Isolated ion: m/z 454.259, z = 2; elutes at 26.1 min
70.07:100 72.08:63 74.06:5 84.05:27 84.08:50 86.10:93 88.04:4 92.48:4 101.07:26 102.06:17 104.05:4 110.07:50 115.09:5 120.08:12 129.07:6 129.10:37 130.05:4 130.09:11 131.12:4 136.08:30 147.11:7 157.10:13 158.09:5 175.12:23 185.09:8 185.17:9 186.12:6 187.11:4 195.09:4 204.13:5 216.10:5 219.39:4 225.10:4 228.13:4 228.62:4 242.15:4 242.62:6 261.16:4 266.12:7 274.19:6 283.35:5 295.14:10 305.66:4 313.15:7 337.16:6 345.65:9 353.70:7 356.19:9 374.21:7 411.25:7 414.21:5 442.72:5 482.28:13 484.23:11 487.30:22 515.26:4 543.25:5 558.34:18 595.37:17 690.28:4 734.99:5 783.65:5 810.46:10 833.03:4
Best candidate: PSQLAHVR [very strong]
PTMs: none; Chemical formula: C39H66N14O11; Calculated monoisotopic mass: 906.5035 Da; Intensity explained: 56%; Bonds covered: 7 of 7; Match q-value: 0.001; Protein: Apolipoprotein A-I (LOC127362115, A0A8P4GDQ8); Precursor neutral mass: 906.503 Da; Specificity: one end was not made by the enzyme
Identified fragments:
70.07 100 P immonium
72.08 63 V immonium
74.06 5 ?
84.05 27 Q-NH3 immonium
84.08 50 ?
86.10 93 L/I immonium
88.04 4 ?
92.48 4 ?
101.07 26 Q immonium
102.06 17 ?
104.05 4 ?
110.07 50 H immonium
115.09 5 ?
120.08 12 ?
129.07 6 ?
129.10 37 ?
130.05 4 ?
130.09 11 ?
131.12 4 ?
136.08 30 ?
147.11 7 ?
157.10 13 a2
158.09 5 y1-NH3
175.12 23 y1
185.09 8 b2
185.17 9 ?
186.12 6 ?
187.11 4 ?
195.09 4 ?
204.13 5 ?
216.10 5 internal-SQ
219.39 4 ?
225.10 4 ?
228.13 4 ?
228.62 4 ?
242.15 4 internal-QL
242.62 6 ?
261.16 4 ?
266.12 7 ?
274.19 6 y2
283.35 5 ?
295.14 10 b3-H2O
305.66 4 ?
313.15 7 b3
337.16 6 ?
345.65 9 ?
353.70 7 y6-NH3++
356.19 9 ?
374.21 7 ?
411.25 7 y3
414.21 5 ?
442.72 5 ?
482.28 13 y4
484.23 11 ?
487.30 22 ?
515.26 4 ?
543.25 5 ?
558.34 18 ?
595.37 17 y5
690.28 4 ?
734.99 5 ?
783.65 5 ?
810.46 10 y7
833.03 4 ?

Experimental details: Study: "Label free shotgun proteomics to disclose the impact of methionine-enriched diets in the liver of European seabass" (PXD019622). Source organism: Dicentrarchus labrax. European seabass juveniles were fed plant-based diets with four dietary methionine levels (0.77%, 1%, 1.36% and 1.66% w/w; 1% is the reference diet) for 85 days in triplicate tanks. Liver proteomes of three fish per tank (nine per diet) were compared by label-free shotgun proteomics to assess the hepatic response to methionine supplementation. Sample conditions: material: liver; time: 85 days of feeding. Protein cleavage by trypsin. The experiment used Q Exactive as its mass spectrometer.